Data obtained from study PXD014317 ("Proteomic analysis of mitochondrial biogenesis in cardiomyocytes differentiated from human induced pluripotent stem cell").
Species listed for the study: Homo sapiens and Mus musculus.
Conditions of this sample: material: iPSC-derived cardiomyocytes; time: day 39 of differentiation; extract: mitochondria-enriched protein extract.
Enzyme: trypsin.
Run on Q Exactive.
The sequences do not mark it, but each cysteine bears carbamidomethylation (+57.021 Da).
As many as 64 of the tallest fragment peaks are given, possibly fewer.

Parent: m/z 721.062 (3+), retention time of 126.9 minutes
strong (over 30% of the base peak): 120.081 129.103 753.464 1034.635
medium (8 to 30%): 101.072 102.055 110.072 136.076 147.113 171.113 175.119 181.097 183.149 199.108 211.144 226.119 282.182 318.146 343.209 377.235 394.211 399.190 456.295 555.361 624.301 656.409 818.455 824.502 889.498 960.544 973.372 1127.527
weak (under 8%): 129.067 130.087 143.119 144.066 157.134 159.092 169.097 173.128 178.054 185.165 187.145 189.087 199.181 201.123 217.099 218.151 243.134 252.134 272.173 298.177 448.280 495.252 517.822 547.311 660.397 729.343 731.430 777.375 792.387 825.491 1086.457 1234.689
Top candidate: FSTPAPQPTAEPLAPTVLAPR (99%)
Modifications: none
Formula: C99H157N25O29
Share of listed intensity explained: 69%
Bonds covered: 9 of 20
Observed mass: 2160.164 Da
Residues the ladder does not order: F1-E11, P12-L13
Peaks accounted for:
175.119 y1+ +R
272.173 y2+ +P
343.209 y3+ +A
456.295 y4+ +L
555.361 y5+ +V
656.409 y6+ +T
753.464 y7+ +P
377.235 y7++
824.502 y8+ +A
1034.635 y10+ +PL
517.822 y10++
1127.527 b11+
217.099 b2-H2O+
318.146 b3-H2O+
169.097 internal PA
171.113 internal TP-CO
173.128 internal TV-CO
181.097 internal TP-H2O
183.149 internal PL-CO
189.087 internal ST
199.108 internal TP
201.123 internal TV
211.144 internal PL
226.119 internal PQ
282.182 internal PLA
298.177 internal PTV
394.211 internal PAPQ
399.190 internal PTAE
624.301 internal PQPTAE
101.072 imm. Q
102.055 imm. E
120.081 imm. F